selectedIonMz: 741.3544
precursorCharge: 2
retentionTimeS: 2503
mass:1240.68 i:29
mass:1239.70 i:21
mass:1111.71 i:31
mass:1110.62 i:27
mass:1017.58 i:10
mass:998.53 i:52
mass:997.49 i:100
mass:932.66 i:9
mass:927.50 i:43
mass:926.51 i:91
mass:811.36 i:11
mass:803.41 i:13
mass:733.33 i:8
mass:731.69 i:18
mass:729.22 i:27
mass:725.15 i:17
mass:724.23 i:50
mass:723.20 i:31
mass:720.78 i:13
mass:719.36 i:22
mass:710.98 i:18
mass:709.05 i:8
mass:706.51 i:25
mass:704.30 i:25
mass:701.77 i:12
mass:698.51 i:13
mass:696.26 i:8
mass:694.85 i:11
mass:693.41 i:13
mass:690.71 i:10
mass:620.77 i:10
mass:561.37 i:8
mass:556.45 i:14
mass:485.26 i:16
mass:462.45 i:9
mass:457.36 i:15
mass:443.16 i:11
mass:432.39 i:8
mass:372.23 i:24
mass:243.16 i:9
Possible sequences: {"LEEIAN(deam)SYEGVEK": 0.99}
Modified residues: deamidation on N6
Molecular formula: C64H100N14O26
Bond coverage: 8 of 12
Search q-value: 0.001
From protein: Ribonuclease Y (rny, Q18BJ3)
Position in protein: 441-453
Protein's organism: Clostridioides difficile
Measured neutral mass: 1480.694 Da
Residues whose order the peaks leave open: L1-E2, G10-K13
Identified fragments: b2 = 243.16; b3 = 372.23; y4 = 432.39; a4 = 457.36; b4 = 485.26; b5 = 556.45; y5 = 561.37; y6 = 724.23; y6 isotope = 725.15; y7 = 811.36; y8 = 926.51; y8 isotope = 927.50; y9 = 997.49; y9 isotope = 998.53; y10 = 1110.62; y11 = 1239.70

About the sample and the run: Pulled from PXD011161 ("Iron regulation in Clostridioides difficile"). Sampled organism(s): Clostridioides difficile 050-P50-2011. Experimental condition: material: cells (cytoplasmic proteome); genotype: wild type; treatment: high iron; dose: 15 µM iron; time: exponential growth phase; medium: Clostridium difficile minimal medium (CDMM). enzyme=trypsin. How were the spectra acquired? On LTQ Orbitrap Elite, using CID. Fragments were measured at unit resolution, so match them within 0.5 m/z.